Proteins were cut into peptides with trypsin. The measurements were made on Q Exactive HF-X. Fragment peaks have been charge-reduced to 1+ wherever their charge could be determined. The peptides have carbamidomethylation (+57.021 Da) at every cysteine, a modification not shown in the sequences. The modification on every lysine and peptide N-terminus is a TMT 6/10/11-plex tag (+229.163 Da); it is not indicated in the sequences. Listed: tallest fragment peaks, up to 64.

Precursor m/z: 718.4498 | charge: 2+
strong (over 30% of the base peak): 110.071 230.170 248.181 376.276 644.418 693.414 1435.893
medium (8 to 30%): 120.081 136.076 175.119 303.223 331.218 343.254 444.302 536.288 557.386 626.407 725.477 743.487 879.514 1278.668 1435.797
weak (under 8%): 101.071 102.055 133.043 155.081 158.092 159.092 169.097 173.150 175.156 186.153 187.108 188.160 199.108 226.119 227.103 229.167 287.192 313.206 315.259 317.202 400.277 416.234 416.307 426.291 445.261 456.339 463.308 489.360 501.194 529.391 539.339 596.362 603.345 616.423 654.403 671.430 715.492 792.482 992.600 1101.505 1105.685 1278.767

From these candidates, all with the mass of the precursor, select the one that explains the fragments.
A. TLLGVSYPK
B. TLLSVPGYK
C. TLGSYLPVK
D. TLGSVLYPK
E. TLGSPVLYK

B - TLLSVPGYK. Totals of matched b and y ions: 7 for A, 13 for B, 5 for C, 5 for D and 6 for E.

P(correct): 99%
Marked peaks: 136.08 [immonium Y] | 155.08 [internal PG] | 169.10 [internal SV-H2O] | 187.11 [internal SV] | 230.17 [whole tag] | 303.22 [a1] | 331.22 [b1] | 376.28 [y1] | 416.31 [a2] | 426.29 [b2-H2O] | 444.30 [b2] | 529.39 [a3] | 539.34 [y2] | 557.39 [b3] | 596.36 [y3] | 616.42 [a4] | 626.41 [b4-H2O] | 644.42 [b4] | 693.41 [y4] | 715.49 [a5] | 725.48 [b5-H2O] | 743.49 [b5] | 792.48 [y5] | 879.51 [y6] | 992.60 [y7] | 1105.69 [y8] | 1435.89 [prec]